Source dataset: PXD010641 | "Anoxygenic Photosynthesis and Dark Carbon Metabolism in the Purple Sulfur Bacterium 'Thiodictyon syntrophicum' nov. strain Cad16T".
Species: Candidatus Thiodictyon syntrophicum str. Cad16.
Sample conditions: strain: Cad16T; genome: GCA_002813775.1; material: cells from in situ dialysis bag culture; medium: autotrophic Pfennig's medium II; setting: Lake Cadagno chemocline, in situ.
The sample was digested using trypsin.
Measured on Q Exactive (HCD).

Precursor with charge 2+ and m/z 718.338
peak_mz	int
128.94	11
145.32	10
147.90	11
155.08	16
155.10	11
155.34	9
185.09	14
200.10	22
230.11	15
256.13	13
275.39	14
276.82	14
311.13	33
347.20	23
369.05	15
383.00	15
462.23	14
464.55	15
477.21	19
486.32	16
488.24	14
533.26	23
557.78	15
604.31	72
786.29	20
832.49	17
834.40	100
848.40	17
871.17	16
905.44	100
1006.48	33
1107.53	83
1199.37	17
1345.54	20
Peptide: EAQTTATEAADTAR 99%
Modified residues: none; Molecular formula: C56H94N18O26; Theoretical neutral mass: 1434.6587 Da; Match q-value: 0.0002; Taxon: Candidatus Thiodictyon; Precursor neutral mass: 1434.661 Da
Marked peaks: y3 at 347.20 | y4 at 462.23 | y5 at 533.26 | y6 at 604.31 | y8 at 834.40 | y9 at 905.44 | y10 at 1006.48 | y11 at 1107.53 | b3-H2O at 311.13 | internal AQ at 200.10 | internal QT at 230.11